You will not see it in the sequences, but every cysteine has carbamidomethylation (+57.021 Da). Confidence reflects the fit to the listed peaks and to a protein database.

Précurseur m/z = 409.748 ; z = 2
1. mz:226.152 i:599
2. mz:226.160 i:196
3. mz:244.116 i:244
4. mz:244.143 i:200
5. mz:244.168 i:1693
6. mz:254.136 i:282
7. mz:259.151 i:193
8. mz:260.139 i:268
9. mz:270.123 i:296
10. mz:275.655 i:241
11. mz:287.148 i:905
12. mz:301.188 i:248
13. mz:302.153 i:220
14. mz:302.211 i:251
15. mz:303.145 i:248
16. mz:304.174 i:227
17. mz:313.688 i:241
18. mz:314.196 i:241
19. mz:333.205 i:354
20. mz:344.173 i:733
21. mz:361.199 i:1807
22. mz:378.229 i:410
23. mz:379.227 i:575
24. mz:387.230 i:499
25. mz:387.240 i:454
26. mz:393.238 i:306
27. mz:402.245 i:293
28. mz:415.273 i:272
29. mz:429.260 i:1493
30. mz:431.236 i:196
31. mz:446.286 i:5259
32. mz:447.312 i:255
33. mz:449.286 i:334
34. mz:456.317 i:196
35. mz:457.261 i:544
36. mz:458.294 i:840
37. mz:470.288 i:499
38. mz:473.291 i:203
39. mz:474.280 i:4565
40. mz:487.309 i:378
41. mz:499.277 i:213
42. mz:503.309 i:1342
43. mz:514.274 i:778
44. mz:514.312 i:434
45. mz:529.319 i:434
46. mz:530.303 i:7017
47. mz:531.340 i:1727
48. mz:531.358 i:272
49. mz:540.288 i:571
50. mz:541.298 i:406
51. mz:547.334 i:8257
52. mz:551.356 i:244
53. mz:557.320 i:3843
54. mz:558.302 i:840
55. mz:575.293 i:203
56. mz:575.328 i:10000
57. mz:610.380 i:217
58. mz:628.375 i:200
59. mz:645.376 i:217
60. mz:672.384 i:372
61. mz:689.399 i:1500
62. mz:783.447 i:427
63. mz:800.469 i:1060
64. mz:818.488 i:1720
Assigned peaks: 244.168 [y2], 458.294 [y4], 304.174 [b2], 361.199 [b3], 474.280 [b4], 575.328 [b5], 672.384 [b6], 226.152 [y2-H2O], 287.148 [b2-NH3], 344.173 [b3-NH3], 457.261 [b4-NH3], 557.320 [b5-H2O], 558.302 [b5-NH3], 333.205 [a3], 446.286 [a4], 547.334 [a5], 818.488 [precursor]
Proposed peptide: RFGLTPK
Estimated probability: 98%
Modifications: none | Formula: C38H63N11O9 | Monoisotopic mass: 817.4810 Da | Explained intensity: 61% | Bonds covered: 5 of 6 | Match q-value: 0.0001 | From protein: NADP-dependent malic enzyme (CCNA_02704, A0A0H3CCV7) | Protein positions: 620-626

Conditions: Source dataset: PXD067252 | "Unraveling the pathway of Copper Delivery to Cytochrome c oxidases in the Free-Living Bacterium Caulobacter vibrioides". The sample was sourced from Caulobacter vibrioides NA1000. Recorded for this sample: strain: NA1000; material: whole cells. The digestion used trypsin. Instrument: timsTOF Pro.